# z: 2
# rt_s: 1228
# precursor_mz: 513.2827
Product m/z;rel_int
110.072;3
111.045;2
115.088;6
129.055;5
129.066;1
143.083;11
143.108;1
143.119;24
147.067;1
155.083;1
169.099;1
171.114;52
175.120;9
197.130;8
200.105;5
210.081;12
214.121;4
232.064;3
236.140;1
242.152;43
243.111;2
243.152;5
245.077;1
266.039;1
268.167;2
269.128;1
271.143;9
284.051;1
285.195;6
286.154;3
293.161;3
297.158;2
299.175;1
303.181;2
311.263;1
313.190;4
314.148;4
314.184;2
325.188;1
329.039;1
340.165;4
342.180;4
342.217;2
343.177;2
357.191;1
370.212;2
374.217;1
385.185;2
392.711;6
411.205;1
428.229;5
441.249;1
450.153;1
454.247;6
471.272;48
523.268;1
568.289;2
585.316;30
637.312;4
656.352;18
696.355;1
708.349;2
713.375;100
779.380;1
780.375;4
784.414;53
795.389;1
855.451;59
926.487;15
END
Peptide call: VAAAGANPAQR [0.99]
PTMs: none; Chemical formula: C42H72N16O14; Calculated mass: 1024.5414 Da; Error: +9.2 ppm; Intensity explained: 88%; Taxon: Homo sapiens; Measured neutral mass: 1024.551 Da
Explained peaks: 115.088 = int AA-CO, 129.066 = int AG, 143.083 = int AA, 143.119 = a(2), 169.099 = int PA, 171.114 = b(2), 175.120 = y(1), 200.105 = int AQ, 214.121 = int AAA, 242.152 = b(3), 243.111 = int GAN, 243.152 = b(3) 13C, 271.143 = int AAAG, 285.195 = a(4), 286.154 = y(2)-NH3, 293.161 = y(5)++, 297.158 = int PAQ, 303.181 = y(2), 313.190 = b(4), 314.148 = int AGAN, 340.165 = int GANP, 342.217 = a(5), 357.191 = y(7)++, 370.212 = b(5), 374.217 = y(3), 392.711 = y(8)++, 411.205 = int NPAQ, 428.229 = y(9)++, 441.249 = b(6), 454.247 = y(4)-NH3, 471.272 = y(4), 568.289 = y(5)-NH3, 585.316 = y(5), 656.352 = y(6), 696.355 = y(7)-NH3, 713.375 = y(7), 784.414 = y(8), 855.451 = y(9), 926.487 = y(10)

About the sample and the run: Species: Homo sapiens. Fragmentation type: HCD.